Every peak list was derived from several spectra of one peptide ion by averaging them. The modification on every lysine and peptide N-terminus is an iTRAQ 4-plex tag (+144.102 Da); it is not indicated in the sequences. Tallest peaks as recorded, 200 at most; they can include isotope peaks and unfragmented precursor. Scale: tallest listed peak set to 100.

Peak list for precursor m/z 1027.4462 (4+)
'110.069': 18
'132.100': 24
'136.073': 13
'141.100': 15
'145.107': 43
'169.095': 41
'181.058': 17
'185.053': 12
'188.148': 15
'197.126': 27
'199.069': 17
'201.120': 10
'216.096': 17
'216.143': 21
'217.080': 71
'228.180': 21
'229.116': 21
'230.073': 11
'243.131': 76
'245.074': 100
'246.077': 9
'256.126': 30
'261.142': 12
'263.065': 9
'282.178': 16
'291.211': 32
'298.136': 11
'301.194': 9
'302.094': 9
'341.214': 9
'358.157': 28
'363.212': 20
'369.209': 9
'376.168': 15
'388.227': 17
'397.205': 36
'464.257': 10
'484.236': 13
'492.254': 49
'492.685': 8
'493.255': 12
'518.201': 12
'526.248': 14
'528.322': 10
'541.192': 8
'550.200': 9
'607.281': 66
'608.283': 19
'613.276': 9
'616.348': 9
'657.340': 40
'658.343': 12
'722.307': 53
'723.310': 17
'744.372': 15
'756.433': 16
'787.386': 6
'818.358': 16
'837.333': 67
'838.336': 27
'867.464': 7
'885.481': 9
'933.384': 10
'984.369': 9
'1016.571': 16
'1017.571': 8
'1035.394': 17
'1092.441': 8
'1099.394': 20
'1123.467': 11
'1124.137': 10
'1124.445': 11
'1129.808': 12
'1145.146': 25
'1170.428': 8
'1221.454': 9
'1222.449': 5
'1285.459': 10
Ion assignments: 132.100 -> y1+ +L, 261.142 -> y2+ +E, 376.168 -> y3+ +D, 657.340 -> y6+ +PAI, 744.372 -> y7+ +S, 1016.571 -> y8+ +K, 216.143 -> b1+ +A, 363.212 -> b2+ +F, 492.254 -> b3+ +E, 607.281 -> b4+ +D, 722.307 -> b5+ +D, 837.333 -> b6+ +D, 984.369 -> b7+ +M(ox), 1099.394 -> b8+ +D, 1170.428 -> b9+ +A, 1285.459 -> b10+ +D, 243.131 -> y2-H2O+, 358.157 -> y3-H2O+, 1035.394 -> b8-CH4SO+, 1221.454 -> b10-CH4SO+, 188.148 -> a1+, 464.257 -> a3+, 256.126 -> internal SPA, 282.178 -> internal PAI, 302.094 -> internal DAD, 369.209 -> internal SPAI, 397.205 -> internal PAID, 526.248 -> internal PAIDE, 528.322 -> internal KSPA, 616.348 -> internal SQQK, 145.107 -> whole tag, 493.255 -> b3+ iso1, 608.283 -> b4+ iso1, 658.343 -> y6+ iso1, 723.310 -> b5+ iso1, 838.336 -> b6+ iso1, 1017.571 -> y8+ iso1, 1222.449 -> b10-CH4SO+ iso1
Top hit: AFEDDDM(ox)DADNTEDDKDEADDASQQKSPAIDEL
Posterior probability: 99%
Alternative assignments: none in contention
Mods: oxidation on M7
Monoisotopic mass: 4105.7555 Da
Explained intensity: 55%
Source protein: Endoplasmic reticulum-resident calcium binding protein (ERC, Q8IIR7)
Protein positions: 311-343
Organism: Plasmodium falciparum
Order not fixed by the main ion series: N11-Q25, P28-I30

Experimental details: Organism: Plasmodium falciparum. Which fragmentation method? HCD.